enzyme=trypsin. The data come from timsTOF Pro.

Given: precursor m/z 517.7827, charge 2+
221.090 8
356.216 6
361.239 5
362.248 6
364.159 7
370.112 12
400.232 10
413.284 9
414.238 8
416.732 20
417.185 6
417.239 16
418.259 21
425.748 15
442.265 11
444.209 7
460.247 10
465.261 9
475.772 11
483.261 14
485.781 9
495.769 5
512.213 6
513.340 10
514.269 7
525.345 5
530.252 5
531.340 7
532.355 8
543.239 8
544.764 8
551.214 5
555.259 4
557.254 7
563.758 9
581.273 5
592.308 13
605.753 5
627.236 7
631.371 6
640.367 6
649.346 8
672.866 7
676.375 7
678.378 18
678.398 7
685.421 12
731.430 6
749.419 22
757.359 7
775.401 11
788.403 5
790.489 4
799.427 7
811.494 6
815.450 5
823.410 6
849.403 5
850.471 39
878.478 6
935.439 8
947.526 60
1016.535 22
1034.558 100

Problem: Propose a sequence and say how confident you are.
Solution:
  SPTAM[Oxidation]LGTIK	0.99

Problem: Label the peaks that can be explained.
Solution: y3 (361.239); y4 (418.259); y5 (531.340); y6 (678.378); y7 (749.419); y8 (850.471); y9 (947.526); y5-H2O (513.340); y7-CH4SO (685.421); y8-H2O 2+ (416.732); y9-H2O 2+ (465.261); b8-H2O (757.359)

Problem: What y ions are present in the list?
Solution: y3, y4, y5, y6, y7, y8 and y9.

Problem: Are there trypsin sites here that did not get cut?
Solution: Zero missed sites.

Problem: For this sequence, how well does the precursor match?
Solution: +3.0 ppm, based on a calculated m/z of 517.7812.

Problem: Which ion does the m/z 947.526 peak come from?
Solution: m/z 947.526 = y9; the last 9 residues (PTAMLGTIK), charge 1+.